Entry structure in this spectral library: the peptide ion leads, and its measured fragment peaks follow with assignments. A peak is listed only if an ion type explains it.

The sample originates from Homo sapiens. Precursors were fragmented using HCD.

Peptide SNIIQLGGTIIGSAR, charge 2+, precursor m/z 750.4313
202.082; 100% b2
831.469; 91% y9
315.167; 59% b3
944.553; 58% y10
1072.612; 55% y11
1185.695; 27% y12
774.448; 16% y8
1055.588; 15% y11-NH3
390.210; 15% y4
428.250; 13% b4
242.150; 12% internal IQ
287.171; 10% a3
175.119; 10% y1
503.294; 8% y5
616.378; 7% y6
1054.603; 6% y11-H2O
717.424; 5% y7
185.056; 5% b2-NH3
355.234; 5% internal IIQ
227.176; 4% internal II
556.309; 4% b5
174.088; 4% a2
539.282; 4% b5-NH3
926.548; 4% y10-H2O
813.454; 4% y9-H2O
199.181; 4% internal II-CO
329.182; 4% internal LGGT
214.155; 3% internal IQ-CO
297.156; 3% b3-H2O
298.139; 3% b3-NH3
228.134; 3% internal NI
200.140; 3% internal NI-CO
333.188; 3% y3
538.299; 2% b5-H2O
411.223; 2% b4-NH3
Match confidence: confident

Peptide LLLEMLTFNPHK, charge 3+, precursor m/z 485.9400
199.182; 100% a2
743.388; 66% y6
243.135; 65% internal LE
381.226; 45% y3
856.473; 39% y7
227.177; 36% b2
215.141; 35% internal LT
987.514; 33% y8
642.336; 28% y5
374.176; 25% internal LEM
284.173; 16% y2
1116.564; 16% y9
495.270; 16% y4
120.082; 15% immonium F
110.073; 14% immonium H
235.120; 13% internal PH
494.260; 11% y8^2
356.219; 10% internal LLE
129.103; 9% y1-H2O
217.138; 9% internal ML-CO
615.320; 9% y10^2
147.114; 9% y1
245.133; 8% internal ML
261.092; 4% internal EM
233.097; 4% internal EM-CO
197.129; 4% internal LT-H2O
266.163; 4% y2-H2O
549.777; 4% y9-H2O^2
363.218; 3% y3-H2O
340.261; 3% b3
130.088; 2% y1-NH3
207.125; 2% internal PH-CO
Match confidence: confident